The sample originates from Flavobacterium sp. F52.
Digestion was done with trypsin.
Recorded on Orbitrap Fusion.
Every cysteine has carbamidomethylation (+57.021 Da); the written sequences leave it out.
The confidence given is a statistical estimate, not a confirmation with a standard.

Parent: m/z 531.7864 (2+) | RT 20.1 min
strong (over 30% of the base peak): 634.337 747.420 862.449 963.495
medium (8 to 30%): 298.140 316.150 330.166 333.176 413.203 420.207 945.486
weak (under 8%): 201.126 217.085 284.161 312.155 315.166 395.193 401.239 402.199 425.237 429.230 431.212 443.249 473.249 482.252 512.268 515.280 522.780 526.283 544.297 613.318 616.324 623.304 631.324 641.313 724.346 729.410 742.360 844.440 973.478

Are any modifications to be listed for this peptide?
Negative.

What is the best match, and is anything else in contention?
VTDLTLSEGK, confident, 99%

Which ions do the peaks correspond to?
y3+ at 333.176, y4+ at 420.207, y6+ at 634.337, y7+ at 747.420, y8+ at 862.449, y9+ at 963.495, y9++ at 482.252, b3+ at 316.150, b4+ at 429.230, y3-H2O+ at 315.166, y4-H2O+ at 402.199, y5-H2O+ at 515.280, y6-H2O+ at 616.324, y7-H2O+ at 729.410, y8-H2O+ at 844.440, y9-H2O+ at 945.486, y9-H2O++ at 473.249, b3-H2O+ at 298.140, b5-H2O+ at 512.268, a4+ at 401.239, precursor-H2O++ at 522.780, internal TDL-H2O at 312.155, internal TDL at 330.166, internal TDLT at 431.212, internal DLTL at 443.249